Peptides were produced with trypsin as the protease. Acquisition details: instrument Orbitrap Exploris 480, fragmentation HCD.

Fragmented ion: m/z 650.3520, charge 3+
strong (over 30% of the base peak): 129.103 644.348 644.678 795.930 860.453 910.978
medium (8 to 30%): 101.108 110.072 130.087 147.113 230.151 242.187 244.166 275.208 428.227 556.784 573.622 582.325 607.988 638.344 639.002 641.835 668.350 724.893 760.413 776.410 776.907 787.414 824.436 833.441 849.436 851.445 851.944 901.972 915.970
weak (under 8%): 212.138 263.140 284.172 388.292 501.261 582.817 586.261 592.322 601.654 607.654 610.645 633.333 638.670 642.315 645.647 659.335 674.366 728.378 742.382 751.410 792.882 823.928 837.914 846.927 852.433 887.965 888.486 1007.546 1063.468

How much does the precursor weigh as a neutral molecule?
1948.034 Da, from (m/z − 1.00728) × 3.

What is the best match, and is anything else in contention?
#1 KTEAAIGDRPHVFVSGHK 99%

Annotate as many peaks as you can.
  147.113 y1
  284.172 y2
  428.227 y4
  674.366 y6
  1007.546 y9
  582.325 y10++
  668.350 y12++
  724.893 y13++
  760.413 y14++
  795.930 y15++
  860.453 y16++
  910.978 y17++
  607.654 y17+++
  230.151 b2
  638.344 b12++
  833.441 b16++
  901.972 b17++
  129.103 y1-H2O
  130.087 y1-NH3
  751.410 y14-H2O++
  787.414 y15-NH3++
  851.445 y16-H2O++
  851.944 y16-NH3++
  212.138 b2-H2O
  824.436 b16-H2O++
  101.108 a1
  644.348 precursor-H2O+++
  644.678 precursor-NH3+++
  110.072 imm(H)
  607.988 y17+++ iso1